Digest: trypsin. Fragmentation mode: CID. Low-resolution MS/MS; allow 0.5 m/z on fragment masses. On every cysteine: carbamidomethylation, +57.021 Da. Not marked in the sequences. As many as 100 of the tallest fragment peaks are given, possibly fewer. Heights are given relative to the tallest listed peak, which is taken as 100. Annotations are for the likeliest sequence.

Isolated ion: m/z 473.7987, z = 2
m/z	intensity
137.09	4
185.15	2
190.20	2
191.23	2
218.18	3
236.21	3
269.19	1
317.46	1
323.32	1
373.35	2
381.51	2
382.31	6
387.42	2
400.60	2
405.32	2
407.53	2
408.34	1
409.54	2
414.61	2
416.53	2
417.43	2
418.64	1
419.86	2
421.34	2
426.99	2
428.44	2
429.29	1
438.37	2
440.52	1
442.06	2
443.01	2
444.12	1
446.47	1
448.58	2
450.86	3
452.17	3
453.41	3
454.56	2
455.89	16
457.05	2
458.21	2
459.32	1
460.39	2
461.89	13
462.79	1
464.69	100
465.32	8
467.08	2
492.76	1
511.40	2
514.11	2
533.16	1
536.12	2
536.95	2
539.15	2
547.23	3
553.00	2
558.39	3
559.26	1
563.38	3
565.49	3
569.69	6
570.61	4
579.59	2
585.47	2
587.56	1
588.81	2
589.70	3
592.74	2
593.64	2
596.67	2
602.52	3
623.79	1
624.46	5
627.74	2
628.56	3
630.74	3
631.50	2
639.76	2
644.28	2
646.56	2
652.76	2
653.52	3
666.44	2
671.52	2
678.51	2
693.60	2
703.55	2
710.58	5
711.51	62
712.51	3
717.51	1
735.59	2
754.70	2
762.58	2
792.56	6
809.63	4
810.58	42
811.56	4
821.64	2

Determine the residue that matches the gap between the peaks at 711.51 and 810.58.
The peaks are 99.07 apart, matching valine (V) with residue mass 99.07.

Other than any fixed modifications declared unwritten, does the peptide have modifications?
Yes, list a heavy SILAC label on K1 and a heavy SILAC label on K9.

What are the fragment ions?
382.31 [y4], 511.40 [y5 +E], 624.46 [y6 +L], 711.51 [y7 +S], 810.58 [y8 +V], 236.21 [b2 +K[Label:13C(6)15N(2)]V], 565.49 [b5 +SLE], 218.18 [b2-H2O], 464.69 [prec-H2O++], 712.51 [y7 iso1], 811.56 [y8 iso1]

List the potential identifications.
1. K[Label:13C(6)15N(2)]VSLELGGK[Label:13C(6)15N(2)] | 99%

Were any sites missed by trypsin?
No.

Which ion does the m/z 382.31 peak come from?
You are looking at y4 at m/z 382.31, which corresponds to the last 4 residues (LGGK), charge 1+.

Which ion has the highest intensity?
At m/z 464.69: prec-H2O++, corresponding to the whole peptide after loss of water.